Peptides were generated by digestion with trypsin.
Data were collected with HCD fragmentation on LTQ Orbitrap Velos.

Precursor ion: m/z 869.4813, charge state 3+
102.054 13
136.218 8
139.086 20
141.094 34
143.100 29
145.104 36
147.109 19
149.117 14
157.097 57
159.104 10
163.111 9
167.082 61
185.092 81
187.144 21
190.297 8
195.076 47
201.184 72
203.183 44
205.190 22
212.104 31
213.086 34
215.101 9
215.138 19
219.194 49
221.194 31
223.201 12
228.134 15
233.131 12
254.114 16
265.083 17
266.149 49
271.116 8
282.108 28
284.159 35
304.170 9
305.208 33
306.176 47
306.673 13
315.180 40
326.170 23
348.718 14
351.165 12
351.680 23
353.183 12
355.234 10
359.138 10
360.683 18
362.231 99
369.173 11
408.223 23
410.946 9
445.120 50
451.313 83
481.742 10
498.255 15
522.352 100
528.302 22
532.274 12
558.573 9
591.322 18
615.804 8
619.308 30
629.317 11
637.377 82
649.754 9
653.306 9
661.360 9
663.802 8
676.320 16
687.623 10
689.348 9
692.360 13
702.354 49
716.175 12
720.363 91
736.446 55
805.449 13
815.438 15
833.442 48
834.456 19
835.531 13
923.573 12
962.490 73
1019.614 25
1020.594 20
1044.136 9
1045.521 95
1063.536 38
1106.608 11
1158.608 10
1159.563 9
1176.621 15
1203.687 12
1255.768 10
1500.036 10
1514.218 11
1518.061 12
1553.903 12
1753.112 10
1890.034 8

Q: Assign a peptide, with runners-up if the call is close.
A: [iTRAQ8plex]-GPC[Carbamidomethyl]TLETLINPSPSVVDAK[iTRAQ8plex]
Chance of being right: 99%

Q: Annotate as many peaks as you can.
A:
522.352: y2
362.231: b1
1045.521: b7-H2O
720.363: b4
451.313: y1
637.377: y3
962.490: b6
736.446: y4
266.149: int PSV-H2O
702.354: b4-H2O
833.442: b5
1063.536: b7
284.159: int PSV
305.208: tag ion
619.308: b3
1019.614: y7
834.456: b5 iso1
591.322: a3
498.255: int PSVVD
815.438: b5-H2O
1176.621: b8
692.360: a4
102.054: Imm-E
835.531: y5
805.449: a5
1203.687: y9
1106.608: y8
369.173: int PSPS
359.138: int PC[Carbamidomethyl]T
1158.608: b8-H2O

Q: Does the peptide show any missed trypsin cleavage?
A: No missed sites.